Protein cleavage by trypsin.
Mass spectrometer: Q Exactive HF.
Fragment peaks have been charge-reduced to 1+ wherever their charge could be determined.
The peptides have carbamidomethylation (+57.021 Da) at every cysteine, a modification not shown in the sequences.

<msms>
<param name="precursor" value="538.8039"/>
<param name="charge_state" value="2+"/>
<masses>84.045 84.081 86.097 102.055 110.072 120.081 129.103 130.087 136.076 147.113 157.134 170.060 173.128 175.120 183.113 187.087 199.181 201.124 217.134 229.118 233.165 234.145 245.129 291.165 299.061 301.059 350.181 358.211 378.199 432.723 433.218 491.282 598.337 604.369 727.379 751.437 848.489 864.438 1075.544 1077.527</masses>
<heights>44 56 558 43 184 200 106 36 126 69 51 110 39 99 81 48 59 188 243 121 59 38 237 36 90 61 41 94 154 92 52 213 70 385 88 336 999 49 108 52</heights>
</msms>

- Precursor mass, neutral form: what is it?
  1075.593 Da, calculated as (m/z − 1.00728) × 2.

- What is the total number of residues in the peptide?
  10 amino acid residues.

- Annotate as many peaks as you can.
  147.113: y1
234.145: y2
291.165: y3
378.199: y4
491.282: y5
604.369: y6
751.437: y7
848.489: y8
229.118: b2
129.103: y1-18
130.087: y1-17
201.124: a2
217.134: internal PF-28
245.129: internal PF
358.211: internal PFI
84.081: K-17 immonium
86.097: L/I immonium
120.081: F immonium

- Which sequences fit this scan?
  LDPFIISGSK (confidence 0.99)

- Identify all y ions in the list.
  y1, y2, y3, y4, y5, y6, y7 and y8.

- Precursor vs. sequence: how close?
  Theoretical m/z 538.8030; mass error +1.8 ppm.